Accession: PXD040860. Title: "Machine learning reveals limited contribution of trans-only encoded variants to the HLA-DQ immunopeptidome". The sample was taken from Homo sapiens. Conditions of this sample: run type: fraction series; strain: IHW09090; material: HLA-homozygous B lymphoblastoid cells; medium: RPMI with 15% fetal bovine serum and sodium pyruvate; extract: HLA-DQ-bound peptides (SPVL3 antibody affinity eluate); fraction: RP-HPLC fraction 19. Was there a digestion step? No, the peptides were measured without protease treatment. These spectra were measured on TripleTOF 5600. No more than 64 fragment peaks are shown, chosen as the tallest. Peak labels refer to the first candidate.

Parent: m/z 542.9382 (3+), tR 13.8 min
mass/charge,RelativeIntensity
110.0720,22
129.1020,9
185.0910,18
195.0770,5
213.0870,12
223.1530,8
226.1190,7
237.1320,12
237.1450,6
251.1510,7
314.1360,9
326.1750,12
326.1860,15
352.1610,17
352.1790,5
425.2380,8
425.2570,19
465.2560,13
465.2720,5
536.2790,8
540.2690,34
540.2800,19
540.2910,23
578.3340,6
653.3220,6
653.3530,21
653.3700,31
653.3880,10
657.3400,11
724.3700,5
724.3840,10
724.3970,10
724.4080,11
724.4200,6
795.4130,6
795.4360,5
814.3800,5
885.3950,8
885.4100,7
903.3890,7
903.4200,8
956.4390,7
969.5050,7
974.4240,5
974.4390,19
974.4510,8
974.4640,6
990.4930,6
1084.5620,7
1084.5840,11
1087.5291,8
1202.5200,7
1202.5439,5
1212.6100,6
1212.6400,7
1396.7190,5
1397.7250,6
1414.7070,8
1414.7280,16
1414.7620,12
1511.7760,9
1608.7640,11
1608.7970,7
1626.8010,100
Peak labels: {"326.1860": "y3", "425.2570": "y4", "540.2800": "y5", "653.3700": "y6", "724.3970": "y7", "795.4360": "y8", "969.5050": "y10", "1212.6100": "y12", "657.3400": "y13^2", "1414.7070": "y14", "1511.7760": "y15", "213.0870": "b2", "314.1360": "b3", "903.4200": "b9", "974.4390": "b10", "1087.5291": "b11", "1202.5439": "b12", "540.2910": "y11-H2O^2", "1396.7190": "y14-H2O", "195.0770": "b2-H2O", "885.3950": "b9-H2O", "956.4390": "b10-H2O", "185.0910": "a2", "1626.8010": "p", "352.1610": "int. DVH", "110.0720": "immonium H", "1397.7250": "y14-H2O 13C"}
Top hit: DPTTDKSSAALDVHIG
Probability: 99%
Formula: C68H111N19O27
Mass error: +1.9 ppm
Matched intensity: 55%
Bonds covered: 11 of 15
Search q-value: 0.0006
Protein match: Insulin-degrading enzyme (IDE, P14735)
Protein positions: 80-95
Protein's organism: Homo sapiens